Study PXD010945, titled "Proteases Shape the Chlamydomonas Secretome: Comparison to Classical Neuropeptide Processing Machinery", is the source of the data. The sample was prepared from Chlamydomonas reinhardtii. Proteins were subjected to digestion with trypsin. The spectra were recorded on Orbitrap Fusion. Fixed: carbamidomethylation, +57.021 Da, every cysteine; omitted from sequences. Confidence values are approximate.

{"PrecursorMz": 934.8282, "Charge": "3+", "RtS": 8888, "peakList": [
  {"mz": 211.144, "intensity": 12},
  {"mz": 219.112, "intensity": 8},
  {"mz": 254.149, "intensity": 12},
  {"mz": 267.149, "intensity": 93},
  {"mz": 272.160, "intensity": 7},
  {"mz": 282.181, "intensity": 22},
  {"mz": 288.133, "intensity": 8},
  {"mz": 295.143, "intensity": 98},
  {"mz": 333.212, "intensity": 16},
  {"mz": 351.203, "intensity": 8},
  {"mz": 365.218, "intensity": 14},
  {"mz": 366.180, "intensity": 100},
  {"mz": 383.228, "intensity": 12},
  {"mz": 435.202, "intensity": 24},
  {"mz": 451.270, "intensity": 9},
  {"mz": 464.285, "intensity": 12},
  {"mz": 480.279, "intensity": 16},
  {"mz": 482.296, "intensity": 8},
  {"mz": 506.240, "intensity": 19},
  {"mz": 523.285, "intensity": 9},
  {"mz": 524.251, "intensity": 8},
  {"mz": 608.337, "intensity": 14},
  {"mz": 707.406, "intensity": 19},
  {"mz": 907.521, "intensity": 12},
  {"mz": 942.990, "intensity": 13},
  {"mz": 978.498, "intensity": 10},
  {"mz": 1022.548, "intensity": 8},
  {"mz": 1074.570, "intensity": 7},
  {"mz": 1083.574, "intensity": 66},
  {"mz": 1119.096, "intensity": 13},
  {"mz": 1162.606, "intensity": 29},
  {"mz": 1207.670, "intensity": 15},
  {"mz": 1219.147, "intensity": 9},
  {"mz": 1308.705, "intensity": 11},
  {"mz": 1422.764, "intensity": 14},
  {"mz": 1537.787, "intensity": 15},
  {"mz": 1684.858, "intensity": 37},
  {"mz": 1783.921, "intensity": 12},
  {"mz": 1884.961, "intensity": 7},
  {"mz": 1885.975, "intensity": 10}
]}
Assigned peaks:
mz,ion
333.212,y3
480.279,y4
608.337,y5
707.406,y6
907.521,y8
1022.548,y9
1207.670,y11
1308.705,y12
1422.764,y13
1537.787,y14
1684.858,y15
1783.921,y16
1884.961,y17
942.990,y17^2
978.498,y18^2
1083.574,y20^2
1119.096,y21^2
1162.606,y22^2
1219.147,y23^2
295.143,b2
366.180,b3
1074.570,y20-H2O^2
267.149,a2
211.144,int PL
219.112,int FA
254.149,int AIS-H2O
272.160,int AIS
282.181,int APL
383.228,int PLAT
482.296,int PLATV
1885.975,y17 isotope
Peptide candidates:
  FFAISAPLATVFDNTGKDTVVQFSVK (confidence 0.99)
Elemental formula: C131H200N30O38 | Mass error: -0.4 ppm | Matched intensity: 87% | Bond coverage: 19 of 25 | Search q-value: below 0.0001 | Source protein: Calreticulin (Q9STD3) | Residues: 74-99 | Observed mass: 2801.463 Da | Stretches of unproven order: P7-L8, G16-K17, T19-V20, S24-K26